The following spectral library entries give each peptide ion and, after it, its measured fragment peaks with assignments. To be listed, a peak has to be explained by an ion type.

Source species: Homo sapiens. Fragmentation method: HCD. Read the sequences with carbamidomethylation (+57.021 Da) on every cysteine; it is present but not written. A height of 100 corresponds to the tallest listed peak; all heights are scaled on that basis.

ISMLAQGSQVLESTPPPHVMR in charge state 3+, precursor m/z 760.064
101.072,12 = Q immonium; 102.055,3 = E immonium;
104.053,30 = M immonium; 110.072,24 = H immonium;
157.134,4 = int(LA-CO); 173.128,13 = a2;
175.120,17 = y1; 183.113,7 = b2-H2O;
185.128,8 = int(LA); 185.165,14 = int(VL-CO);
200.102,4 = int(AQ); 200.139,3 = int(QV-CO);
201.123,24 = b2; 213.160,8 = int(VL);
215.139,4 = int(LE-CO); 216.097,7 = int(SQ);
217.136,7 = int(ML-CO); 219.079,8 = int(SM);
228.133,3 = int(QV); 243.133,6 = int(LE);
245.131,4 = int(ML); 273.119,7 = int(QGS);
306.158,4 = y2; 314.154,22 = b3-H2O;
320.173,4 = y5²⁺; 332.163,18 = b3;
368.699,16 = y6²⁺; 403.200,8 = int(SMLA);
405.222,3 = y3; 417.225,25 = y7²⁺;
445.247,3 = b4; 639.344,12 = y5;
736.395,22 = y6; 737.387,9 = y13-NH3²⁺;
780.394,6 = y14-H2O²⁺; 816.412,7 = y7-NH3;
833.445,100 = y7; 916.453,4 = b9;
917.476,3 = y17²⁺; 934.487,10 = y8;
1015.521,9 = b10; 1021.521,28 = y9;
1150.572,21 = y10; 1263.645,20 = y11;
1362.723,3 = y12
Match confidence: firm, 99%

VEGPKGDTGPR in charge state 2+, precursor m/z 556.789
127.088,18 = int(GP-CO); 155.082,13 = int(GP);
175.119,13 = y1; 201.123,27 = a2;
226.155,18 = int(PK); 229.118,19 = b2;
255.145,8 = y2-NH3; 268.131,2 = b3-H2O;
272.173,2 = y2; 283.176,10 = int(GPK);
286.140,8 = b3; 329.193,7 = y3;
340.198,2 = int(GPKG); 357.182,2 = y7-NH3²⁺;
365.695,11 = y7²⁺; 398.204,6 = int(PKGD);
413.215,3 = y4-NH3; 414.222,33 = y8²⁺;
430.241,65 = y4; 434.219,5 = y9-NH3²⁺;
442.733,100 = y9²⁺; 498.249,33 = y10-H2O²⁺;
507.254,35 = y10²⁺; 528.239,2 = y5-NH3;
545.267,7 = y5; 547.781,4 = precursor-H2O²⁺;
602.289,67 = y6; 683.336,17 = b7;
730.384,22 = y7; 827.438,16 = y8;
866.449,2 = y9-H2O; 867.435,5 = y9-NH3;
884.458,51 = y9; 1013.505,9 = y10
Match confidence: firm, 99%

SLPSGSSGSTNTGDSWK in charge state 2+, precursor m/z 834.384
129.103,1 = y1-H2O; 147.114,2 = y1;
157.098,4 = int(PS-CO); 173.130,10 = a2;
185.093,7 = int(PS); 201.125,2 = b2;
224.105,1 = int(PSG-H2O); 242.115,2 = int(PSG);
329.149,4 = int(PSGS); 333.193,1 = y2;
416.179,1 = int(PSGSS); 420.227,7 = y3;
592.277,4 = y5; 693.323,5 = y6;
725.320,13 = y15-H2O²⁺; 734.323,100 = y15²⁺;
790.866,1 = y16²⁺; 807.368,4 = y7;
908.419,1 = y8; 995.447,4 = y9;
1052.478,8 = y10; 1139.513,10 = y11;
1226.531,2 = y12; 1283.554,12 = y13;
1370.593,7 = y14; 1467.646,6 = y15
Match confidence: firm, 99%